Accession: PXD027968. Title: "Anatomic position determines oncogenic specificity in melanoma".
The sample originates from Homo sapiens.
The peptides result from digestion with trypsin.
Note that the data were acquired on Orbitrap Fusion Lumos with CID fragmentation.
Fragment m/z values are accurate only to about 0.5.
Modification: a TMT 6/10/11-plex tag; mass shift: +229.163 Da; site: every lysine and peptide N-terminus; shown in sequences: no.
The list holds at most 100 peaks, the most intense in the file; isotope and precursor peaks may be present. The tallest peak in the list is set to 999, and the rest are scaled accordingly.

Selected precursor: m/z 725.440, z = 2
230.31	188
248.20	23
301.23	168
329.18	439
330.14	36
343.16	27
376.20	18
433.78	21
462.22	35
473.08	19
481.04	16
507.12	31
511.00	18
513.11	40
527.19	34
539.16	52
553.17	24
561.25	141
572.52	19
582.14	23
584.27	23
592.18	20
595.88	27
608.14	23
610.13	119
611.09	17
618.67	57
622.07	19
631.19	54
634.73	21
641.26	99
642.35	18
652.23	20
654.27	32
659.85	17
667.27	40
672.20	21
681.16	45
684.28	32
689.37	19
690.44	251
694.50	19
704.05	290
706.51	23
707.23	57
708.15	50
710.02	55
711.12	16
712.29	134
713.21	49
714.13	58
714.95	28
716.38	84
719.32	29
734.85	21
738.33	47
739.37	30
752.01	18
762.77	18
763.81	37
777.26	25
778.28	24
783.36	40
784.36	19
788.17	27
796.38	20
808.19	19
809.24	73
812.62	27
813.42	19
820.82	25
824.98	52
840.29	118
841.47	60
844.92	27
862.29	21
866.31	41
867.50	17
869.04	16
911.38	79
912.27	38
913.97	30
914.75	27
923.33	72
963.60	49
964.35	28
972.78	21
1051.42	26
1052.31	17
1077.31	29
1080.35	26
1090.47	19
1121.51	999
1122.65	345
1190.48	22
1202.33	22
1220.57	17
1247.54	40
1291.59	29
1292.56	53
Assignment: VPLAGAAGGPGIGR[Dimethyl]
Conf.: highly likely
Formula: C62[13C]4H113N18[15N]O17
Calculated mass: 1448.8666 Da
Share of listed intensity explained: 57%
Cleavages seen: 10 of 13
Species: Homo sapiens
Observed mass: 1448.865 Da
Labelled peaks: 527.19 = y5, 584.27 = y6, 641.26 = y7, 712.29 = y8, 783.36 = y9, 840.29 = y10, 911.38 = y11, 1121.51 = y13, 561.25 = y13++, 329.18 = b1, 539.16 = b3, 610.13 = b4, 667.27 = b5, 738.33 = b6, 809.24 = b7, 866.31 = b8, 923.33 = b9, 1190.48 = b12, 1247.54 = b13, 592.18 = b4-H2O, 301.23 = a1, 716.38 = p-H2O++, 611.09 = b4 isotope, 642.35 = y7 isotope, 713.21 = y8 isotope, 784.36 = y9 isotope, 841.47 = y10 isotope, 867.50 = b8 isotope, 912.27 = y11 isotope, 1122.65 = y13 isotope